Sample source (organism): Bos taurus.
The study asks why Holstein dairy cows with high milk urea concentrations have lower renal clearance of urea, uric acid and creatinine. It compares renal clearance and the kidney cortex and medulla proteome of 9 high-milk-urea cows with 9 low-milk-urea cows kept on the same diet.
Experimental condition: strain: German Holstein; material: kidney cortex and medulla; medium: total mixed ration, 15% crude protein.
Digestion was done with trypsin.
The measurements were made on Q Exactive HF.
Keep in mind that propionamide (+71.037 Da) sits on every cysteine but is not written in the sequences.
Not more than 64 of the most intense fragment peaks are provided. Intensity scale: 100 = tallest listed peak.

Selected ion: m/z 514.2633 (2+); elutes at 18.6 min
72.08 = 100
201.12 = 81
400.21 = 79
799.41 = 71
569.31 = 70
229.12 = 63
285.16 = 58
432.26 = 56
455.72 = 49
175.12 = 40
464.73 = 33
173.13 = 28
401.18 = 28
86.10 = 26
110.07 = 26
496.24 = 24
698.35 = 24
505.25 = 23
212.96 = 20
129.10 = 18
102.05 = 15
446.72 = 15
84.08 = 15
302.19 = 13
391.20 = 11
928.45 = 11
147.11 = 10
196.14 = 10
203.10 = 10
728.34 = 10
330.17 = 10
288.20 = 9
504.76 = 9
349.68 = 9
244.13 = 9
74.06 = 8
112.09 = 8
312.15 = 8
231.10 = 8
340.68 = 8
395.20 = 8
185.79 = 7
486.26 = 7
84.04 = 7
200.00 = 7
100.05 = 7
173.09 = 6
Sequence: VETEHGSIR
Certainty: 99%
Lower-ranked matches: none close
Modifications: none | Formula: C42H70N14O16 | Calculated mass: 1026.5094 Da | Precursor error: +2.6 ppm | Backbone bonds with an ion: 7 of 8 | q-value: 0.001 | From protein: Sarcosine dehydrogenase (SARDH, E1BB28) | Taxon: Bos taurus | Precursor neutral mass: 1026.512 Da | Stretches of unproven order: G6-S7
Ions assigned:
72.08,immonium V
74.06,immonium T
84.04,immonium E-H2O
86.10,immonium L/I
102.05,immonium E
110.07,immonium H
112.09,immonium R-NH3
175.12,y1+
201.12,a2+
203.10,ET-CO internal
229.12,b2+
231.10,ET internal
285.16,y5++
288.20,y2+
312.15,b3-H2O+
330.17,b3+
340.68,y6-H2O++
349.68,y6++
391.20,y7-H2O++
400.21,y7++
432.26,y4+
455.72,y8-H2O++
464.73,y8++
505.25,prec-H2O++
569.31,y5+
698.35,y6+
799.41,y7+
928.45,y8+